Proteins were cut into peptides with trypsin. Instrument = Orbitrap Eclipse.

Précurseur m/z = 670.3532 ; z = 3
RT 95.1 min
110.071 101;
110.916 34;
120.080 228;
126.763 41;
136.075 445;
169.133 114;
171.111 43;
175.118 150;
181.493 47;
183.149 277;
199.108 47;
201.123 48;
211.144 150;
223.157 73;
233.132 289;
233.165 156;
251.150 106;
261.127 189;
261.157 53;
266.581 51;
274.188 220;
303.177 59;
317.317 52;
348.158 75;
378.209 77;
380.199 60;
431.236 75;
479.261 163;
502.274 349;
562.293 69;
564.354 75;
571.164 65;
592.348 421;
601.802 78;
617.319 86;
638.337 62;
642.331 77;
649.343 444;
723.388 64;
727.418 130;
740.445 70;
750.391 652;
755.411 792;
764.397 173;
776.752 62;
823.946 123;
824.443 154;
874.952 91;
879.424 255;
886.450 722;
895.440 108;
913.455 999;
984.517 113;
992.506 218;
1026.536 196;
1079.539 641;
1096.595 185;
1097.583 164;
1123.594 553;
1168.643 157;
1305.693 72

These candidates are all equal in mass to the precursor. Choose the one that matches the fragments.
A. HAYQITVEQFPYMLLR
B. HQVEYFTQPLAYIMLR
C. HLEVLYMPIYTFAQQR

C: HLEVLYMPIYTFAQQR.

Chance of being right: 90%
Fragment ions: 110.071 (imm. H); 120.080 (imm. F); 136.075 (imm. Y); 175.118 (y1); 183.149 (internal-PI-CO); 211.144 (internal-PI); 223.157 (a2); 251.150 (b2); 303.177 (y2); 378.209 (b6++); 380.199 (b3); 431.236 (y3); 479.261 (b4); 502.274 (y4); 562.293 (y9++); 564.354 (a5); 592.348 (b5); 649.343 (y5); 727.418 (a6); 750.391 (y6); 755.411 (b6); 886.450 (b7); 895.440 (y7-H2O); 913.455 (y7); 1026.536 (y8); 1096.595 (b9); 1123.594 (y9)